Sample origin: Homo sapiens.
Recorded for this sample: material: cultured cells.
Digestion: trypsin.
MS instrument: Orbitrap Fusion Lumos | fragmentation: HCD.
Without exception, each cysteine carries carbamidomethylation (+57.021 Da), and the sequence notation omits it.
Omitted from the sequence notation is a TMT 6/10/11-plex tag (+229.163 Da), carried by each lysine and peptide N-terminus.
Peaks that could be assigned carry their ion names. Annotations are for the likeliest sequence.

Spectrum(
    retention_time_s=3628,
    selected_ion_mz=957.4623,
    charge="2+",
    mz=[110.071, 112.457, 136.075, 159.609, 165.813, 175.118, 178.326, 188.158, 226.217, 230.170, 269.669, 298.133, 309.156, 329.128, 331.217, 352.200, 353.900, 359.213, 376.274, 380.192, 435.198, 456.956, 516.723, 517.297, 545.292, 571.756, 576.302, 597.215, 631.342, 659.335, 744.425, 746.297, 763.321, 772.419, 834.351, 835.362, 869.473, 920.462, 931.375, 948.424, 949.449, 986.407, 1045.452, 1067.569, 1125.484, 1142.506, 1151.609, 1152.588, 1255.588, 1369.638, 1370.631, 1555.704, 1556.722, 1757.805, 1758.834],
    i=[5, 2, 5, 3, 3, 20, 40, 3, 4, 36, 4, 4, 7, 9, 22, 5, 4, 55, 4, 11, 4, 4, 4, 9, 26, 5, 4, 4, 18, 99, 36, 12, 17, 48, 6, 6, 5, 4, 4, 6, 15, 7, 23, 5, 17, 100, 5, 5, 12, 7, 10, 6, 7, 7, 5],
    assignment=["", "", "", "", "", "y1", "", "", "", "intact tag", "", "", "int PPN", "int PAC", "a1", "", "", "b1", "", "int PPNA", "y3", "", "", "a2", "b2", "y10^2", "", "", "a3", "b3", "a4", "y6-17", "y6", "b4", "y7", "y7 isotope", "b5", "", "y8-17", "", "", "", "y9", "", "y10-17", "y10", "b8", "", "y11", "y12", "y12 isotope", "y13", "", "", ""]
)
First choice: EWNLPPNAPACMER
Reliability: 0.99
Alternatives: -
PTMs: only the fixed ones | Molecular formula: C80[13C]4H129N22[15N]O24S2 | Monoisotopic mass: 1912.9127 Da | Precursor error: -1.4 ppm | Share of listed intensity explained: 80% | Bond coverage: 9 of 13 | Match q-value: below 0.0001 | From protein: Methylosome protein WDR77 (WDR77, Q9BQA1) | Location: 16-29 | Precursor neutral mass: 1912.910 Da | Order not shown by the fragments: P6-N7, P9-C11, M12-E13